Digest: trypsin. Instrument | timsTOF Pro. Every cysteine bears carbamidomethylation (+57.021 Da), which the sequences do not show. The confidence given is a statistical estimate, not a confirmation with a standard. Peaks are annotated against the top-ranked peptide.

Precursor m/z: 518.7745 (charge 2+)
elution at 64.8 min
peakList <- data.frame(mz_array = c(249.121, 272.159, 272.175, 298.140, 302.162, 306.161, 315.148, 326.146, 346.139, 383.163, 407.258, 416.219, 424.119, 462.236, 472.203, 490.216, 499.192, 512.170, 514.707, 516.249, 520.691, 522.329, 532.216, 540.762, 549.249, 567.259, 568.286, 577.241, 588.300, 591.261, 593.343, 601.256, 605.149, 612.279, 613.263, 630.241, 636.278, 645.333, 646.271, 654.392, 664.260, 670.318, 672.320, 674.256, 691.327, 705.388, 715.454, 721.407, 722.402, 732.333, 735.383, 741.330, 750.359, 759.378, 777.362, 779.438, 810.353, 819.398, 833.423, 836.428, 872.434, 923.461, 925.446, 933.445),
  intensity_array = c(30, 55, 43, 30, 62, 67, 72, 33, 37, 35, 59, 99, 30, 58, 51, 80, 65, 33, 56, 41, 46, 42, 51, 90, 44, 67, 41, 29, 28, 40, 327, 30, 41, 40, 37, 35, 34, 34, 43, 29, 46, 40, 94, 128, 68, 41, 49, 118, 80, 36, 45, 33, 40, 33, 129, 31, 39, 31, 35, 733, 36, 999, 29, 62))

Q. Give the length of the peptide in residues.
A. Number of residues: 8.

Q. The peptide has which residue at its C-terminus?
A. It is lysine (K).

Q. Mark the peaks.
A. b3-H2O = 298.14 | y3 = 407.26 | y7^2+ = 462.24 | DQWF internal = 577.24 | y4 = 593.34 | b5-H2O = 612.28 | b5-NH3 = 613.26 | y5 = 721.41 | b6 = 777.36 | y6-NH3 = 819.40 | y6 = 836.43 | b7-H2O = 872.43 | y7 = 923.46

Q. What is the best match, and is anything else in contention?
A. LSDQWFLK
Certainty: near certain

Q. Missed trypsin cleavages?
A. There are none.